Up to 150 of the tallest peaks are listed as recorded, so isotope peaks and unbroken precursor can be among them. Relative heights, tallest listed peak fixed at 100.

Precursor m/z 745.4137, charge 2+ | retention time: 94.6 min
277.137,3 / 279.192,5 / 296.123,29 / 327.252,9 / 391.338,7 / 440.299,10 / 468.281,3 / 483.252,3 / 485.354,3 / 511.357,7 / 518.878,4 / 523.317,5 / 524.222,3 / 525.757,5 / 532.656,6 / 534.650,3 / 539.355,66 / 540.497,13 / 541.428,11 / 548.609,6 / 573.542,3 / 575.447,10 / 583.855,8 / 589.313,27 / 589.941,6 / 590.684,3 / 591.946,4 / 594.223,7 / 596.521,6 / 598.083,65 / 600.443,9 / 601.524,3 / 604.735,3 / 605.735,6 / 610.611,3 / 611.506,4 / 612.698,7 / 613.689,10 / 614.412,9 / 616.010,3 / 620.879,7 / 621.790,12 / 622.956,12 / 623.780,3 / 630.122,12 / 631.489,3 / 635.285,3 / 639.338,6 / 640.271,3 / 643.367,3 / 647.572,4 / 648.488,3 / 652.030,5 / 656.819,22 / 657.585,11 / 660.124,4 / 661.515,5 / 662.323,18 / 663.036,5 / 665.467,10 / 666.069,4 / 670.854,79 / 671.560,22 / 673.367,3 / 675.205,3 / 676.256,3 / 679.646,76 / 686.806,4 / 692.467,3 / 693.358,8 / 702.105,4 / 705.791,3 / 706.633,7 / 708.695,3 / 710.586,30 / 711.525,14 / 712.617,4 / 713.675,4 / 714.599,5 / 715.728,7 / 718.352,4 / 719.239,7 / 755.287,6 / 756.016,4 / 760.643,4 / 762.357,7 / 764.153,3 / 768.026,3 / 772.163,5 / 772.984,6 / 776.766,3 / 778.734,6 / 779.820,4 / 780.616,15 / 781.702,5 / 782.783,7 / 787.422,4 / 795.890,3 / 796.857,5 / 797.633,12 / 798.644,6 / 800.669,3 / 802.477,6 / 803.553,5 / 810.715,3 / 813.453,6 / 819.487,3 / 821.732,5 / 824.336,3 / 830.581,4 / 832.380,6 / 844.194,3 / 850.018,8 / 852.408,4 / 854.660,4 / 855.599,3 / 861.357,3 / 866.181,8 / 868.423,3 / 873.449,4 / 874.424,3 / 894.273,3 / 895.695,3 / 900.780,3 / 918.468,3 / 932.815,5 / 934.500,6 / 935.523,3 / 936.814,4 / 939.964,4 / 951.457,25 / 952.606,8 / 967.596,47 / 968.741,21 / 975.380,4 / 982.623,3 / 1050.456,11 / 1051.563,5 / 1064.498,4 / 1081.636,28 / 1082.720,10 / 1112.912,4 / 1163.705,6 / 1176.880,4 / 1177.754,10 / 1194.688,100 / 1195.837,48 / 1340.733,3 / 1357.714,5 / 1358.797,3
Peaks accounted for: 296.123 y2 +YN; 693.358 y6; 951.457 y9 +GNS; 440.299 b4; 539.355 b5 +V; 967.596 b10; 1081.636 b11 +N; 1194.688 b12 +I; 1357.714 b13 +Y; 762.357 y7-18; 1340.733 b13-17; 670.854 b13-17^2
Sequence: VARIVGNSGLNIYN
Conf.: near certain
Runners-up: none found
PTMs: none
Monoisotopic mass: 1488.8049 Da
Precursor error: +5.3 ppm
Neutral mass: 1488.813 Da
Order not fixed by the main ion series: V1-I4, G6-S8, G9-L10

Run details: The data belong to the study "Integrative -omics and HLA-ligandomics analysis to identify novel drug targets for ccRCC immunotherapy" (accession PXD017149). The sample derives from Homo sapiens. Recorded for this sample: material: tumor tissue; clinical group: clear cell renal cell carcinoma; extract: HLA class II peptides (Tü39 and L243 immunoprecipitation). Prep note: protease digestion skipped. Mass spectrometer: LTQ Orbitrap. Fragmentation method: CID.